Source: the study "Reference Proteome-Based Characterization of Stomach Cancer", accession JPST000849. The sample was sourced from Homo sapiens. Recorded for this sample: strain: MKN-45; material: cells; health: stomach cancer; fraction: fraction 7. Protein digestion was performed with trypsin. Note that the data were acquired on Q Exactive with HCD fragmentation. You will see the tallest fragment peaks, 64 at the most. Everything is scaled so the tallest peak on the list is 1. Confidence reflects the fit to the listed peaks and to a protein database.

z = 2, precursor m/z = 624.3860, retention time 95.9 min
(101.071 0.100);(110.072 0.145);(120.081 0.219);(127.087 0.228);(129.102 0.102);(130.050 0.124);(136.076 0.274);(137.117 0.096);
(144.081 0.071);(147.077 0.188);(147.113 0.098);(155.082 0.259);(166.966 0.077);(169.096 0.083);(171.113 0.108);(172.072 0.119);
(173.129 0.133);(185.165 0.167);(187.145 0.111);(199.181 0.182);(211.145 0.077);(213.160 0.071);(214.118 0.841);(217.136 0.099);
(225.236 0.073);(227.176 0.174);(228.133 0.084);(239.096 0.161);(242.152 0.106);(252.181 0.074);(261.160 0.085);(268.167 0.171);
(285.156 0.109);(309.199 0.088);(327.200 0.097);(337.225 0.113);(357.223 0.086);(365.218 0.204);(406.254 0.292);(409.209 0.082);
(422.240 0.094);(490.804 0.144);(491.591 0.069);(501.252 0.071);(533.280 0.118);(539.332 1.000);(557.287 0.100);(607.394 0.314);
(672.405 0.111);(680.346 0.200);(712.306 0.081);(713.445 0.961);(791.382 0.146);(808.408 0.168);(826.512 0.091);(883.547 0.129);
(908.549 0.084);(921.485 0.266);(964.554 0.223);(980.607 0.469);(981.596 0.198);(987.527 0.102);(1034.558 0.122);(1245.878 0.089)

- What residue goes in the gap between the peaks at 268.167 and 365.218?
  Subtraction gives 97.051, which matches the residue mass of proline (P) (97.053).

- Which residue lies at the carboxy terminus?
  K, that is, lysine.

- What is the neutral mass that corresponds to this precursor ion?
  From (m/z − 1.00728) × 2 we get 1246.757 Da.

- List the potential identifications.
  1) LGPPGLPPLPGPK(+8) (99%)

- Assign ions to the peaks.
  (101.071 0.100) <?>;(110.072 0.145) <?>;(120.081 0.219) <?>;(127.087 0.228) <?>;(129.102 0.102) <?>;(130.050 0.124) <?>;(136.076 0.274) <?>;(137.117 0.096) <y1-H2O>;
(144.081 0.071) <?>;(147.077 0.188) <?>;(147.113 0.098) <?>;(155.082 0.259) <?>;(166.966 0.077) <?>;(169.096 0.083) <?>;(171.113 0.108) <b2>;(172.072 0.119) <?>;
(173.129 0.133) <?>;(185.165 0.167) <?>;(187.145 0.111) <?>;(199.181 0.182) <?>;(211.145 0.077) <?>;(213.160 0.071) <?>;(214.118 0.841) <?>;(217.136 0.099) <?>;
(225.236 0.073) <?>;(227.176 0.174) <?>;(228.133 0.084) <?>;(239.096 0.161) <?>;(242.152 0.106) <?>;(252.181 0.074) <y2>;(261.160 0.085) <?>;(268.167 0.171) <b3>;
(285.156 0.109) <?>;(309.199 0.088) <y3>;(327.200 0.097) <?>;(337.225 0.113) <a4>;(357.223 0.086) <y7(2+)>;(365.218 0.204) <b4>;(406.254 0.292) <y4>;(409.209 0.082) <?>;
(422.240 0.094) <b5>;(490.804 0.144) <y10(2+)>;(491.591 0.069) <?>;(501.252 0.071) <?>;(533.280 0.118) <?>;(539.332 1.000) <y11(2+)>;(557.287 0.100) <?>;(607.394 0.314) <?>;
(672.405 0.111) <?>;(680.346 0.200) <?>;(712.306 0.081) <?>;(713.445 0.961) <y7>;(791.382 0.146) <?>;(808.408 0.168) <?>;(826.512 0.091) <?>;(883.547 0.129) <y9>;
(908.549 0.084) <?>;(921.485 0.266) <?>;(964.554 0.223) <?>;(980.607 0.469) <y10>;(981.596 0.198) <?>;(987.527 0.102) <?>;(1034.558 0.122) <?>;(1245.878 0.089) <?>

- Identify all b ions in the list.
  b2, b3, b4 and b5.

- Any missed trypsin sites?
  Zero missed sites.

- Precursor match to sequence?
  The expected m/z is 624.3837, making the error +3.6 ppm.

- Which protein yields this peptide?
  Isoform 5 of Splicing factor 1 (SF1, Q15637-5), residues 13 to 25.